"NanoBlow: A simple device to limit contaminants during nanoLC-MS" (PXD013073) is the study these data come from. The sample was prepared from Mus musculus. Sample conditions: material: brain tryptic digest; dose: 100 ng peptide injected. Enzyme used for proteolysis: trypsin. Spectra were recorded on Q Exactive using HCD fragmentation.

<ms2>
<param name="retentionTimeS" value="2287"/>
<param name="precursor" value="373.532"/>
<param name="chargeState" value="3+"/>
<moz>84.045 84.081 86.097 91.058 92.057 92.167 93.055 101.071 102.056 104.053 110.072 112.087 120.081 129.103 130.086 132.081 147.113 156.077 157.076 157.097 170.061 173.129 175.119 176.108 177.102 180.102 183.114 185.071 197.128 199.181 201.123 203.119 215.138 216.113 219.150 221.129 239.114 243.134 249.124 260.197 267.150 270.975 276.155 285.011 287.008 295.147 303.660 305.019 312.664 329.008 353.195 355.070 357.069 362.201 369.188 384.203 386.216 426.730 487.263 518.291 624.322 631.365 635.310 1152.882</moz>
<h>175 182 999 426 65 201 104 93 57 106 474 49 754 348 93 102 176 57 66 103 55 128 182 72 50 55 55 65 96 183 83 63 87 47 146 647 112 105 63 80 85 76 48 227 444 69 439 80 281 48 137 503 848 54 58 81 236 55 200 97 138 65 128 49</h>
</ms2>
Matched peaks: y1 +R (175.119); y3 +PN (386.216); y4 +T (487.263); y5 +H (624.322); y5++ (312.664); y6++ +V (362.201); b2 +TF (249.124); y3-NH3 (369.188); y5-H2O++ (303.660); y6-H2O++ (353.195); y7-H2O++ (426.730); a2 (221.129); int(FVH) (384.203); imm(H) (110.072); imm(R-NH3) (112.087); imm(F) (120.081)
ID: TFFVHTPNR
Confidence: confident
Mods: none
Theoretical neutral mass: 1117.5669 Da
Bond coverage: 6 of 8
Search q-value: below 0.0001
Precursor neutral mass: 1117.574 Da
Order not shown by the fragments: T1-F2, P7-N8